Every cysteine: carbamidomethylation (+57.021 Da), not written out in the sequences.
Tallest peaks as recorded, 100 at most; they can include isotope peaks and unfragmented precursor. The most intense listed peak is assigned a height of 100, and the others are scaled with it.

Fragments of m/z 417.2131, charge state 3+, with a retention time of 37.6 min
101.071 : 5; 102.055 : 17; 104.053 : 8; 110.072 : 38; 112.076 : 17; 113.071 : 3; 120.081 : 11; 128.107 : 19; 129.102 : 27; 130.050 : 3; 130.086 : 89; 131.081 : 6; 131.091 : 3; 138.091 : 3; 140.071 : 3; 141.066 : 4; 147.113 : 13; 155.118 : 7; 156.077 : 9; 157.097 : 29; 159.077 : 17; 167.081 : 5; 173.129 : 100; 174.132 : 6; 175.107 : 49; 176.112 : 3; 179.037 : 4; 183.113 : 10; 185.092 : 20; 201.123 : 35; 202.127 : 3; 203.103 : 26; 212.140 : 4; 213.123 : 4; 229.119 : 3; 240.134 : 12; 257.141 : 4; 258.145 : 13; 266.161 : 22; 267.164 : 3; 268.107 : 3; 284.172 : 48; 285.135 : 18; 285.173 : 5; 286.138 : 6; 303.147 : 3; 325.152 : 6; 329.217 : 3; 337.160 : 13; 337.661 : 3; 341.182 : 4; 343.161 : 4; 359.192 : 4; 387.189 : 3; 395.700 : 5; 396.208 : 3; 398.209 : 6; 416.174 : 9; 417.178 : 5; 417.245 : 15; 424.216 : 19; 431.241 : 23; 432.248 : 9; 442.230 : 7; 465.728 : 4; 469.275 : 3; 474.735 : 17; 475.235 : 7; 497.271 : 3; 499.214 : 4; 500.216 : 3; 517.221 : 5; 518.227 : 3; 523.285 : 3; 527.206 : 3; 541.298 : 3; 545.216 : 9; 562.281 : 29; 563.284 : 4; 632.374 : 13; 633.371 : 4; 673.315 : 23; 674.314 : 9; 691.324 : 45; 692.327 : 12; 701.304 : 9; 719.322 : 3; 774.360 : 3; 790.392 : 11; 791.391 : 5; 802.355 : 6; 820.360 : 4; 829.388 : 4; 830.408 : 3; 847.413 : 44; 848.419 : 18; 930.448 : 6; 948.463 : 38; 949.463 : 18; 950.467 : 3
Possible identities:
- TTVTGVEMFHK 99%
Formula: C55H88N14O17S; Precursor error: +0.2 ppm; Explained intensity: 82%; Neutral mass: 1248.617 Da; Residues the ladder does not order: none
Assigned peaks:
  147.113 y1
  284.172 y2
  431.241 y3
  562.281 y4
  691.324 y5
  790.392 y6
  395.700 y6^2
  847.413 y7
  948.463 y8
  474.735 y8^2
  203.103 b2
  129.102 y1-H2O
  130.086 y1-NH3
  266.161 y2-H2O
  673.315 y5-H2O
  337.160 y5-H2O^2
  387.189 y6-NH3^2
  930.448 y8-H2O
  465.728 y8-H2O^2
  185.092 b2-H2O
  442.230 b5-H2O
  541.298 b6-H2O
  175.107 a2
  131.081 int TG-CO
  141.066 int TG-H2O
  157.097 int GV
  159.077 int TG
  173.129 int TV-CO
  183.113 int TV-H2O
  201.123 int TV
  229.119 int VE
  240.134 int VTG-H2O
  257.141 int FH-CO
  258.145 int VTG
  285.135 int FH
  286.138 int GVE
  359.192 int TVTG
  416.174 int MFH
  417.178 int GVEM
  545.216 int EMFH
  102.055 imm. E
  104.053 imm. M
  110.072 imm. H
  120.081 imm. F
  131.091 y1-NH3 iso1
  174.132 int TV-CO iso1
  176.112 a2 iso1
  202.127 int TV iso1
  267.164 y2-H2O iso1
  285.173 y2 iso1
  337.661 y5-H2O^2 iso1
  432.248 y3 iso1
  475.235 y8^2 iso1
  563.284 y4 iso1
  674.314 y5-H2O iso1
  692.327 y5 iso1
  791.391 y6 iso1
  848.419 y7 iso1
  949.463 y8 iso1
  950.467 y8 iso2

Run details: The enzyme used for digestion was trypsin. Run on Q Exactive, fragmented with HCD.